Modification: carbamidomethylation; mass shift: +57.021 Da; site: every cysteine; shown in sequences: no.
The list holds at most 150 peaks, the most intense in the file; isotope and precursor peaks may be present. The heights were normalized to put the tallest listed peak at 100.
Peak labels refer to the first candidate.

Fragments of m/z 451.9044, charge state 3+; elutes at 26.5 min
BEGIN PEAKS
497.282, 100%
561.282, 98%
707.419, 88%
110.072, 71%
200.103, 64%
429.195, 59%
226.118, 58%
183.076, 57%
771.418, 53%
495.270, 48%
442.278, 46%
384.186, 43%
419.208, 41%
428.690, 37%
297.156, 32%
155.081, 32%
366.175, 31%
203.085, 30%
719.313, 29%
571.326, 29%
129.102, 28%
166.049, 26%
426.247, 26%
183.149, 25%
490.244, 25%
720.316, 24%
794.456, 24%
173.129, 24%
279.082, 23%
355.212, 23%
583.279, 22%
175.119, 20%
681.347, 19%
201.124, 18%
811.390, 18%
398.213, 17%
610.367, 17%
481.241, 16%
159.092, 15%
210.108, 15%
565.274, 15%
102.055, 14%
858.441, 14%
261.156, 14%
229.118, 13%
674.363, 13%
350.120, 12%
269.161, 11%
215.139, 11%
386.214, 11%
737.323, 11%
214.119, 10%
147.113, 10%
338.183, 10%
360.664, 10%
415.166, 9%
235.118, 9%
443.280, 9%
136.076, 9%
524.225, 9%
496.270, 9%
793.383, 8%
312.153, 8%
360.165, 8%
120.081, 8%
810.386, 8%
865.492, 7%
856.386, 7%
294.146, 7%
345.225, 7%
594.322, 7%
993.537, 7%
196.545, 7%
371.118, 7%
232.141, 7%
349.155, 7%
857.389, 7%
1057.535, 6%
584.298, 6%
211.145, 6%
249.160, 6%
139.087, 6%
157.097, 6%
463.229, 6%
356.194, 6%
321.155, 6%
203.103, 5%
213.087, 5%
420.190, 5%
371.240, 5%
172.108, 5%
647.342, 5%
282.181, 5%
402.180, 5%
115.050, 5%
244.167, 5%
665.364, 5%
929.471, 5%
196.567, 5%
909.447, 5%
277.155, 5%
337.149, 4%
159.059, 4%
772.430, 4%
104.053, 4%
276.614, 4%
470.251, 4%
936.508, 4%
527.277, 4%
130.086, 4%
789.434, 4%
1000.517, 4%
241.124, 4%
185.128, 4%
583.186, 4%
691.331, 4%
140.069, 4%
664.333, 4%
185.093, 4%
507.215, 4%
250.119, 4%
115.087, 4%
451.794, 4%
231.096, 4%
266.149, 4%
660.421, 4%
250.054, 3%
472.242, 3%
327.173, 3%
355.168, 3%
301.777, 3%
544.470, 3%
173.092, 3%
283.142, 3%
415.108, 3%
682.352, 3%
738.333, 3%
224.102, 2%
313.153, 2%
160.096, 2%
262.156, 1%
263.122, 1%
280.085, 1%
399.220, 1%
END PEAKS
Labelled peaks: 175.119 = y1 +R, 419.208 = y3 +PM(+15.99), 210.108 = y3^2+, 490.244 = y4 +A, 561.282 = y5 +A, 674.363 = y6 +I, 771.418 = y7 +P, 386.214 = y7^2+, 858.441 = y8 +S, 929.471 = y9 +A, 1000.517 = y10 +A, 1057.535 = y11 +G, 200.103 = b2 +AQ, 297.156 = b3 +P, 583.279 = b7, 402.180 = y3-NH3, 426.247 = y4-CH4SO, 497.282 = y5-CH4SO, 610.367 = y6-CH4SO, 707.419 = y7-CH4SO, 794.456 = y8-CH4SO, 865.492 = y9-CH4SO, 183.076 = b2-NH3, 337.149 = b4-NH3, 565.274 = b7-H2O, 172.108 = a2, 269.161 = a3, 226.118 = internal PGA, 282.181 = internal PIA, 283.142 = internal QPG, 384.186 = internal PGAAS, 481.241 = internal PGAASP, 104.053 = immonium M
Sequence: AQPGAASPIAAPM(+15.99)R (secure, 98%)
PTMs: oxidation on M13
Calculated mass: 1352.6871 Da
Mass error: +3.2 ppm
Matched intensity: 44%
Backbone bonds with an ion: 11 of 13
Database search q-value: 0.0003
Protein match: Calcineurin-like phosphoesterase domain-containing protein (SMACR_01344, A0A8S8ZXE6)
Position in protein: 20-33
Protein's organism: Sordaria macrospora
Measured neutral mass: 1352.691 Da

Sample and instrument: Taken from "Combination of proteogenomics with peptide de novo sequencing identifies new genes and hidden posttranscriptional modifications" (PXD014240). The sample is from Sordaria macrospora. Digestion was done with trypsin.